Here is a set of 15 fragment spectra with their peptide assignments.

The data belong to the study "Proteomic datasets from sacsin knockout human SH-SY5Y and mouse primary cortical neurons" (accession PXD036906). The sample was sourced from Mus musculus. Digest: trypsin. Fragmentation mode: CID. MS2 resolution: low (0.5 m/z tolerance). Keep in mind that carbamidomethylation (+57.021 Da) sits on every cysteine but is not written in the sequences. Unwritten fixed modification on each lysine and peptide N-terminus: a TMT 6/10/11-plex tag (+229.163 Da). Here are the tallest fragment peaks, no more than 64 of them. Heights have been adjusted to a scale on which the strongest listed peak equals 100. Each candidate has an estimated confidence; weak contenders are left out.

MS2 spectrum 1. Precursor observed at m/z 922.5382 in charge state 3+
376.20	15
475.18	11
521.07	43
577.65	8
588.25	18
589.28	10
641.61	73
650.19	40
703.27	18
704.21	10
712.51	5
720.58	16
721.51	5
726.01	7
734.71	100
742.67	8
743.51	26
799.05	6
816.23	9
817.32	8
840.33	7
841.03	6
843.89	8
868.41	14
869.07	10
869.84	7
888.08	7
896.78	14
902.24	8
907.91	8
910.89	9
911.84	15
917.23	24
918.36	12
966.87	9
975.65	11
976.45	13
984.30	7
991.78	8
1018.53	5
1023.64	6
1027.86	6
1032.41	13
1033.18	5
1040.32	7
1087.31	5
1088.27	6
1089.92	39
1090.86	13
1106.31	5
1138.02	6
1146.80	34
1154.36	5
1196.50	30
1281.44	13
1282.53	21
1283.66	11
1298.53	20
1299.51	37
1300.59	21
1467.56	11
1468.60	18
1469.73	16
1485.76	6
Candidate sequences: {"RPLVTEDIQWPNGITLDLVK": 0.99}
Theoretical neutral mass: 2764.5893 Da
From protein: Very low-density lipoprotein receptor (Vldlr, P98156)
Fragment ions: y1 376.20, y2 475.18, b7(2+) 521.07, b8(2+) 577.65, y3 588.25, b9(2+) 641.61, y10(2+) 650.19, y4 703.27, y4 iso1 704.21, b10(2+) 734.71, y11(2+) 742.67, y5 816.23, b13(2+) 868.41, y14-18(2+) 911.84, y6 917.23, y6 iso1 918.36, b15-17(2+) or b15-18(2+) 966.87, b15(2+) 975.65, y15-18(2+) 976.45, b16(2+) 1032.41, b7 1040.32, y8 1087.31, b17(2+) 1089.92, b9 1281.44, y10 1298.53, b10 1467.56

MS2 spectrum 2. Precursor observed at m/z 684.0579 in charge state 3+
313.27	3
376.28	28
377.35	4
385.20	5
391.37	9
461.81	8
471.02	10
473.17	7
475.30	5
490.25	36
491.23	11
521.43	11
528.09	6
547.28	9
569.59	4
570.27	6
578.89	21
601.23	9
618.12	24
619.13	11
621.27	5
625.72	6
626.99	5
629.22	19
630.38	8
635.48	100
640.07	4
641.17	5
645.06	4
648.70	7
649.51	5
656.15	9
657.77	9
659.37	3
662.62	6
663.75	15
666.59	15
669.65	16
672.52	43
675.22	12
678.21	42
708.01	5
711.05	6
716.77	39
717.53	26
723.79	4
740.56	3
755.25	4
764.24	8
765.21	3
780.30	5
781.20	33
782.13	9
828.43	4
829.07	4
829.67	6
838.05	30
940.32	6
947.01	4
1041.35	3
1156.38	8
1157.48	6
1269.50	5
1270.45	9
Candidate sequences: {"LQSAPTLTDIYQNK": 0.99}
Theoretical neutral mass: 2049.1512 Da
From protein: Serine/threonine-protein kinase ULK2 (Ulk2, Q9QY01)
Fragment ions: y1 376.28, y1 iso1 377.35, y4(2+) 391.37, b7-18(2+) 461.81, b2 or b7(2+) 471.02, y2-17 473.17, y2 490.25, y2 iso1 491.23, b8(2+) 521.43, y7-17(2+) or y7-18(2+) 547.28, b9(2+) 578.89, y3-17 or a4 601.23, y3 618.12, y3 iso1 619.13, b4 629.22, b4 iso1 630.38, b10(2+) 635.48, y9(2+) 662.62, precursor-18(3+) 678.21, b11(2+) 716.77, y4-17 764.24, y4-17 iso1 765.21, y4 781.20, y4 iso1 782.13, b13(2+) 838.05, b7 940.32, b8 1041.35, b9 1156.38, b9 iso1 1157.48, b10 1269.50

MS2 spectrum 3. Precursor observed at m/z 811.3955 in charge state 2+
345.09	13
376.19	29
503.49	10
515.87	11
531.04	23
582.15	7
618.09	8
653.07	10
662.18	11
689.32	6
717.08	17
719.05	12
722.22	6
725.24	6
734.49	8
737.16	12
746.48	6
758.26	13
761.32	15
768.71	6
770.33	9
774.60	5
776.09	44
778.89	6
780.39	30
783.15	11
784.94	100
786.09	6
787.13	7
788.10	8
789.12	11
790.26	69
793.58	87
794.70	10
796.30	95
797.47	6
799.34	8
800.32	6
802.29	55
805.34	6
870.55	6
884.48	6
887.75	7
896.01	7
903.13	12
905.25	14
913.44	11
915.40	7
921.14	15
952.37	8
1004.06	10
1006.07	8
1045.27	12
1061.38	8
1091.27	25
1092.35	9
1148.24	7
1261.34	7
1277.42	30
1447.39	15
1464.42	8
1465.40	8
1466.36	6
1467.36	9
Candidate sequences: {"DGEWWTGSIGER": 0.99}
Theoretical neutral mass: 1620.7735 Da
Fragment ions: b1 345.09, b3 531.04, y6 618.09, b4 717.08, y7 719.05, precursor-18(2+) 802.29, b5 903.13, y8 905.25, b7 1061.38, y9 1091.27, y9 iso1 1092.35, b8 1148.24, b9 1261.34, y11 1277.42, b11 1447.39

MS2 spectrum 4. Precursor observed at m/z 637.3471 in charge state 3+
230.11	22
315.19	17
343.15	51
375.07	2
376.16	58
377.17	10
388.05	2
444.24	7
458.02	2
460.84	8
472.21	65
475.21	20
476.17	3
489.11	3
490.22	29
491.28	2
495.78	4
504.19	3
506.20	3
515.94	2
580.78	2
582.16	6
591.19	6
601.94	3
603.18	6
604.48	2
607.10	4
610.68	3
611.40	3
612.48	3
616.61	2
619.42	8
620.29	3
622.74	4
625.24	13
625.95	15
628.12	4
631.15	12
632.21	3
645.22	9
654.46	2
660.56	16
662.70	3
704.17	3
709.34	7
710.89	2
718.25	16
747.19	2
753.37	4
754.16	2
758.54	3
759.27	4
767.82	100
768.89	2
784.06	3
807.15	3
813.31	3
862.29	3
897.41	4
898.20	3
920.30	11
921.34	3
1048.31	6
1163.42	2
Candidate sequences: {"EVSDFIQDSGQVK": 0.99}
Theoretical neutral mass: 1909.0199 Da
From protein: Sperm-associated antigen 7 (Spag7, Q7TNE3)
Fragment ions: y1 376.16, y1 iso1 377.17, y2 475.21, y2 iso1 476.17, y7(2+) 495.78, b8(2+) 582.16, y3 603.18, y9(2+) or b9(2+) 625.95, precursor-18(3+) 631.15, b10-18(2+) 645.22, y4 660.56, b12(2+) 767.82, b5 807.15, y6 862.29, b6 920.30, b6 iso1 921.34, b7 1048.31, b8 1163.42

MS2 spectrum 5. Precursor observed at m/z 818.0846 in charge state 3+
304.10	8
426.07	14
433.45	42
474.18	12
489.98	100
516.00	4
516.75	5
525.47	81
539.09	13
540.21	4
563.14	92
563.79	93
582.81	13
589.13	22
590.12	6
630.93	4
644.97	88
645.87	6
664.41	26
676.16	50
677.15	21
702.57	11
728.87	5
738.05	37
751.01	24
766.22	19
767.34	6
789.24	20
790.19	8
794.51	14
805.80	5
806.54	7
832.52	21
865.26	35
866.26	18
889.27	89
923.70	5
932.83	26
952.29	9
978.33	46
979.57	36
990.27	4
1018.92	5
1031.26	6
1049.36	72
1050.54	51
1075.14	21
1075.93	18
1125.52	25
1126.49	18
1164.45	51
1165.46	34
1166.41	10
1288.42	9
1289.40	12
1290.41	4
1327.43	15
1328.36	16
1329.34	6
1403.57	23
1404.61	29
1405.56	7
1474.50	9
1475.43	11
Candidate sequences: {"AFGFNVLFYDPYLSDGIER": 0.99}
Theoretical neutral mass: 2451.2314 Da
From protein: C-terminal-binding protein 1 (Ctbp1, O88712)
Fragment ions: y2 304.10, y4 474.18, y9(2+) 525.47, b8(2+) 563.14, y10(2+) 582.81, y5 589.13, y5 iso1 590.12, b9(2+) 644.97, y11(2+) 664.41, y6 676.16, y6 iso1 677.15, b10(2+) 702.57, y12-18(2+) 728.87, y12(2+) 738.05, b11(2+) 751.01, b5 766.22, b5 iso1 767.34, y7 789.24, y7 iso1 790.19, y13(2+) 794.51, b12(2+) 832.52, b6 865.26, b6 iso1 866.26, b13(2+) 889.27, b14(2+) 932.83, y8 952.29, b7 978.33, b16(2+) 1018.92, y9 1049.36, y9 iso1 1050.54, b17(2+) 1075.14, b8 1125.52, b8 iso1 1126.49, y10 1164.45, y10 iso1 1165.46, b9 1288.42, y11 1327.43, y11 iso1 1328.36, b10 1403.57, y12 1474.50

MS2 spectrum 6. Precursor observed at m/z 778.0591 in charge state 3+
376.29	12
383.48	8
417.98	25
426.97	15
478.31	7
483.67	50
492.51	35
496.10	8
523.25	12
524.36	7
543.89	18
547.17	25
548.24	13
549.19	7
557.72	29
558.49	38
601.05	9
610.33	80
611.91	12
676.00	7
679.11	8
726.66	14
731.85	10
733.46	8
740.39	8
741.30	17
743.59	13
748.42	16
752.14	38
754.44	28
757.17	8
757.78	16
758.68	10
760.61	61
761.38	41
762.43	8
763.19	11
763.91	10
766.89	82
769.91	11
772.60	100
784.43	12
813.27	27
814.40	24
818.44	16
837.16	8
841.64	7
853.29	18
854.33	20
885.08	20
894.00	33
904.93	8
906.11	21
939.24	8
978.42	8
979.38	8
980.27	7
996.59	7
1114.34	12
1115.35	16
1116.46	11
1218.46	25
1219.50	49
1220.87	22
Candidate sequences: {"EVHGISMMPGSSETLPAGFR": 0.90}
Theoretical neutral mass: 2331.1554 Da
From protein: Liprin-alpha-2 (Ppfia2, Q8BSS9)
Fragment ions: b6(2+) 426.97, b7(2+) 492.51, y5 547.17, b8(2+) 557.72, y14(2+) 741.30, y15(2+) 784.43, b14(2+) 837.16, b8 1114.34, y12 1218.46

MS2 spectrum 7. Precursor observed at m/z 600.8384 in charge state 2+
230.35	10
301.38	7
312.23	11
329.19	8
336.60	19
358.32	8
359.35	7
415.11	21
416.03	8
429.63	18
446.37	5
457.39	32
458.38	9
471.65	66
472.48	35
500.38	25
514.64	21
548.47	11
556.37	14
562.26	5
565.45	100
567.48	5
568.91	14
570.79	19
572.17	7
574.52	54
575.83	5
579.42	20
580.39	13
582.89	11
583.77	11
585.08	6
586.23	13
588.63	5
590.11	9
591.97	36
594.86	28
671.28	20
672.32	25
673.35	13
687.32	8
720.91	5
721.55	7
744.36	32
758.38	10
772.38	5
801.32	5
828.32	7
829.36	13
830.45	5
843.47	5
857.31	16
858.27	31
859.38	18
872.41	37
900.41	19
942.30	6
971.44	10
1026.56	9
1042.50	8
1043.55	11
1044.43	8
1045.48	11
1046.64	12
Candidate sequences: {"AGVGPFNPGR": 0.99}
Theoretical neutral mass: 1199.6614 Da
From protein: Zinc finger MYM-type protein 2 (Zmym2, Q9CU65)
Fragment ions: b1 301.38, y3-17 312.23, y3 329.19, b2 358.32, b3 457.39, b3 iso1 458.38, y5 590.11, precursor-18(2+) 591.97, y6 687.32, y7 744.36, b6 758.38, y8 843.47, b7 872.41, y9 900.41, b9 1026.56

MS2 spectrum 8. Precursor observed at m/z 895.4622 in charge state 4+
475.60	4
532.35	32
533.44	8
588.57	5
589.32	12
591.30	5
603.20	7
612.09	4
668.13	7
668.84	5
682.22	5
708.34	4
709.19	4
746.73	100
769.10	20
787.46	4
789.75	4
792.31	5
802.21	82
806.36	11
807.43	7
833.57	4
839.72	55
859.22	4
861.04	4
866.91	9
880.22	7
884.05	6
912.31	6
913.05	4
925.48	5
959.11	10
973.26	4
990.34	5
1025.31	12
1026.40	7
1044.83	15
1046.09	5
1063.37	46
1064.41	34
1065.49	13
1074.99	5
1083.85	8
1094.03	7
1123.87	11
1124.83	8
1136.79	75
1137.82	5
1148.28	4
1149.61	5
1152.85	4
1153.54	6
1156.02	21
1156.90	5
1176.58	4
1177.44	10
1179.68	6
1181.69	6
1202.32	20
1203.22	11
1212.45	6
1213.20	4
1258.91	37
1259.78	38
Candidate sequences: {"DFVGTTVSSVLRPGGDVSGWGVLPCPVAHTQGP": 0.90}
Theoretical neutral mass: 3577.8190 Da
From protein: LHFPL tetraspan subfamily member 4 protein (Lhfpl4, Q5U4E0)
Fragment ions: y10(2+) 532.35, b3 591.30, b12(2+) 746.73, y8 806.36, y8 iso1 807.43, b17(2+) 959.11, y21(2+) 1044.83, y10 1063.37, y10 iso1 1064.41, y11 1176.58, b22(2+) 1202.32, b23(2+) 1258.91

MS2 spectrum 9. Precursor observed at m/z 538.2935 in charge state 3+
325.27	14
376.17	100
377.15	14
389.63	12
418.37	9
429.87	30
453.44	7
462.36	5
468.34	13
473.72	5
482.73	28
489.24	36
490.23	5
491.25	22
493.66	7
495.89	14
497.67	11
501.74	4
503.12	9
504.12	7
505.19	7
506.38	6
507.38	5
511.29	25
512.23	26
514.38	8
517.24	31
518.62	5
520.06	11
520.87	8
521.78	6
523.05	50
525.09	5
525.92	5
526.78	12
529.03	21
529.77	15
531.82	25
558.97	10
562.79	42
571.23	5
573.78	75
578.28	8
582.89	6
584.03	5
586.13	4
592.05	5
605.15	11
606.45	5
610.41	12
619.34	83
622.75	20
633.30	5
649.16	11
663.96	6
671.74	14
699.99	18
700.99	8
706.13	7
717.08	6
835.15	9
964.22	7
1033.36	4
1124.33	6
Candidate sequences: {"TVEFEECIK": 0.99}
Theoretical neutral mass: 1611.8584 Da
From protein: Arf-GAP with coiled-coil, ANK repeat and PH domain-containing protein (Acap3, Q6NXL5)
Fragment ions: y3(2+) 325.27, y1 376.17, y1 iso1 377.15, y4(2+) 389.63, b5(2+) 418.37, b6-18(2+) 473.72, b6(2+) 482.73, y2 489.24, y2 iso1 490.23, b7(2+) 562.79, b8-18(2+) 610.41, b8(2+) 619.34, y3 649.16, b4 706.13, b5 835.15, b6 964.22, b7 1124.33

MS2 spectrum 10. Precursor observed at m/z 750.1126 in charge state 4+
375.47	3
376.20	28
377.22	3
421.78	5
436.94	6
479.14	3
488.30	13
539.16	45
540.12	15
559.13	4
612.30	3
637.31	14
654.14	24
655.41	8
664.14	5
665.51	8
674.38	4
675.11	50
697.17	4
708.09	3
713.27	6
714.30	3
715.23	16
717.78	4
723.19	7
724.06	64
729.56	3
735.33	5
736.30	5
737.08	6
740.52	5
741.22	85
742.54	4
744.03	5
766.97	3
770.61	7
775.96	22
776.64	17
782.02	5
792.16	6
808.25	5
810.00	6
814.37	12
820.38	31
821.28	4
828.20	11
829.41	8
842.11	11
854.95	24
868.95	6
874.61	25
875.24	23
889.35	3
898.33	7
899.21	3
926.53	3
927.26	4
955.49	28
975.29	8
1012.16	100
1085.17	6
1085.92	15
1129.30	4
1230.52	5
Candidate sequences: {"GGSAGPGEPEYGHDPASGGIFSSDYK": 0.99}
Theoretical neutral mass: 2996.4194 Da
From protein: AP-3 complex subunit beta-2 (Ap3b2, Q9JME5)
Fragment ions: y1 376.20, y1 iso1 377.22, y6(2+) 488.30, y2 539.16, y2 iso1 540.12, b5 559.13, y3 654.14, y4-18 723.19, y4 741.22, b14(2+) 770.61, y5 828.20, b8 842.11, b16(2+) 854.95, y15-17(2+) or y15-18(2+) 875.24, b19(2+) 955.49, y6 975.29, b20(2+) 1012.16, b21(2+) 1085.92

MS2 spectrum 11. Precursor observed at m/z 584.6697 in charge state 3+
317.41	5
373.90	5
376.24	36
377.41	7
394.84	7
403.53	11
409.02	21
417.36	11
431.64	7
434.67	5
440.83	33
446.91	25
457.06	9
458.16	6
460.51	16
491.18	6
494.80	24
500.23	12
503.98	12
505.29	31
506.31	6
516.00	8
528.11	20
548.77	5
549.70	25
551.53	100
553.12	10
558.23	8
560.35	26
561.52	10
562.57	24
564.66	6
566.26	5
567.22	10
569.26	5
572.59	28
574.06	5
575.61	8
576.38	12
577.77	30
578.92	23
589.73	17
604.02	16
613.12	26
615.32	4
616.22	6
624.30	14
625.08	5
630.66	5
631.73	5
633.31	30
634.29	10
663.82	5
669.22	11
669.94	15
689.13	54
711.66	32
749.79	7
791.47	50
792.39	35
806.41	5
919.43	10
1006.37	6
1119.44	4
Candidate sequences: {"GENYILSLQEK": 0.99}
Theoretical neutral mass: 1750.9871 Da
From protein: Intraflagellar transport protein 140 homolog (Ift140, E9PY46)
Fragment ions: y3(2+) 317.41, y4(2+) 373.90, y1 376.24, y1 iso1 377.41, b5-18(2+) 394.84, y5(2+) 417.36, b6(2+) 460.51, b7-18(2+) 494.80, b7(2+) 503.98, y2 505.29, y2 iso1 506.31, b8-18(2+) 551.53, b8(2+) 560.35, b9(2+) 624.30, y3 633.31, y3 iso1 634.29, y9(2+) 669.22, b10(2+) 689.13, b5 806.41, b6 919.43, b7 1006.37, b8 1119.44

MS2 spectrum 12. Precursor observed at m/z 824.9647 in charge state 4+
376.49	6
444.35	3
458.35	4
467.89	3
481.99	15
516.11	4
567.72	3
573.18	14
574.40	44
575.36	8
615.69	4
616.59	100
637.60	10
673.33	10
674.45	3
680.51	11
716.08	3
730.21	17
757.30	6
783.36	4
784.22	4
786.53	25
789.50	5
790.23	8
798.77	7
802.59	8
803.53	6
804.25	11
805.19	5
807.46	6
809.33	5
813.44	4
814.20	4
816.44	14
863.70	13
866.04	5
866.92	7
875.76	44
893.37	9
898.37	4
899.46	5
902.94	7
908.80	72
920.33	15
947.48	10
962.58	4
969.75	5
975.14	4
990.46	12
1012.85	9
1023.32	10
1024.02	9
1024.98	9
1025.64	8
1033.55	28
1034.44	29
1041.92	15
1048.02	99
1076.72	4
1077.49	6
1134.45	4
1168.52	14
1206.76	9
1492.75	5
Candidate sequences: {"VEFKPGDQVICYEENKVPTK": 0.99}
Theoretical neutral mass: 3295.8298 Da
From protein: Translation initiation factor IF-2, mitochondrial (Mtif2, Q91YJ5)
Fragment ions: b2 458.35, b4(2+) 481.99, y6(2+) 573.18, y3 574.40, y3 iso1 575.36, b7(2+) 616.59, y7(2+) 637.60, y4 673.33, y4 iso1 674.45, b8(2+) 680.51, b9(2+) 730.21, b10(2+) 786.53, y10(2+) 863.70, b16(3+) 875.76, b17(3+) 908.80, y11(2+) 920.33, y18(3+) 947.48, b4 962.58, y12(2+) 969.75, y19(3+) 990.46, b13(2+) 1012.85, y13(2+) 1033.55, y16(2+) 1168.52

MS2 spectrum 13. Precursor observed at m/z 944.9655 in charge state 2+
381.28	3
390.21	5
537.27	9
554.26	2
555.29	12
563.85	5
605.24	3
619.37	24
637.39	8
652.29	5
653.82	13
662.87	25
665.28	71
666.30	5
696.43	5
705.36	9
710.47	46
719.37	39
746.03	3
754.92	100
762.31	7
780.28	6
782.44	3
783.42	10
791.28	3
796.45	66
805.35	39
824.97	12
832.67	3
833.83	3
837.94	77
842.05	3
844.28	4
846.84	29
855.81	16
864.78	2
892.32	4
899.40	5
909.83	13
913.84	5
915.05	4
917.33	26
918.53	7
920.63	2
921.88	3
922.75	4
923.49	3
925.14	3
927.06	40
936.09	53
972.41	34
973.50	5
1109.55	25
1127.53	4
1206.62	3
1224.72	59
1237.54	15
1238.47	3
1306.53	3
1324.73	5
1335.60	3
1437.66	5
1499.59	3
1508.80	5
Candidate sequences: {"CFQPPIHQSLATTC": 0.99}
Theoretical neutral mass: 1887.9174 Da
From protein: Cytoplasmic FMR1-interacting protein 2 (Cyfip2, Q5SQX6)
Fragment ions: y3 381.28, b1 390.21, b2 537.27, b7(2+) or y10-18(2+) 555.29, b8(2+) 619.37, a3 637.39, y6 652.29, b9-18(2+) 653.82, b9(2+) 662.87, b3 665.28, b3 iso1 666.30, b10(2+) 719.37, b11(2+) 754.92, y7 780.28, b12(2+) 805.35, b13(2+) 855.81, y8-18 899.40, y8 917.33, precursor-18(2+) 936.09, b6 972.41, b6 iso1 973.50, b7 1109.55, y10 1127.53, y11-18 1206.62, y11 1224.72, b8 1237.54, b8 iso1 1238.47, b9-18 1306.53, b9 1324.73, y12-17 1335.60, b10 1437.66, y13 1499.59, b11 1508.80

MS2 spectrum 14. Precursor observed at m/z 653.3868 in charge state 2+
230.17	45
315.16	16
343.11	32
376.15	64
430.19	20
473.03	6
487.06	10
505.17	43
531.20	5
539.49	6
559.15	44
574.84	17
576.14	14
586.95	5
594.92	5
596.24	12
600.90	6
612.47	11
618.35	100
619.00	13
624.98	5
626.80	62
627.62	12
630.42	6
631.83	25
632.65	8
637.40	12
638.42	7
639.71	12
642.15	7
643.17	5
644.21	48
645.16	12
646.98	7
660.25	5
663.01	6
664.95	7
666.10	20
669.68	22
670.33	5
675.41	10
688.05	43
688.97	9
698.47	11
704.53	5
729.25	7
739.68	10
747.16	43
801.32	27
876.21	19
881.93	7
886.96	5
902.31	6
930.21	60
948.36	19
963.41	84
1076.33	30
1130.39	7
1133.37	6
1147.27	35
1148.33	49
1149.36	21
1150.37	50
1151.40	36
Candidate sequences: {"LSEEIEK": 0.99}
Theoretical neutral mass: 1304.7593 Da
Fragment ions: a1 315.16, b1 343.11, y1 376.15, b2 430.19, y2 505.17, a3 531.20, b3 559.15, y3 618.35, precursor-18(2+) 644.21, a4 660.25, b4-18 670.33, y4-18 729.25, y4 747.16, b5 801.32, y5 876.21, a6 902.31, y6 963.41

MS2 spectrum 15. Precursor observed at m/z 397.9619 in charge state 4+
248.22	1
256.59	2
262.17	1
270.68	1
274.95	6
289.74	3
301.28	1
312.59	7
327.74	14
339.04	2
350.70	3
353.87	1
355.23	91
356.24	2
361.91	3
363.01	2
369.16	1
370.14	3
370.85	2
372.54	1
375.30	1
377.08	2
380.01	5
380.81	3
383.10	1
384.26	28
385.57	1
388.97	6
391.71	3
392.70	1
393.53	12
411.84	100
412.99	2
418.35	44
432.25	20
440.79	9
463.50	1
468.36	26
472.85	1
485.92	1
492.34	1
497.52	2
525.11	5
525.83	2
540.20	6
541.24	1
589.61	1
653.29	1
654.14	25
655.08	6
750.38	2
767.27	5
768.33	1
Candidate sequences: {"YFNLLMEHHR": 0.99}
Theoretical neutral mass: 1587.8183 Da
From protein: Neuron navigator 3 (Nav3, Q80TN7)
Fragment ions: y4(2+) 289.74, b3(2+) 327.74, y5(2+) 355.23, b4(2+) 384.26, precursor-18(4+) 393.53, y6(2+) 411.84, b5(2+) 440.79, y7(2+) 468.36, y8(2+) 525.11, b2 540.20, b2 iso1 541.24, b3 654.14, b3 iso1 655.08, b4 767.27, b4 iso1 768.33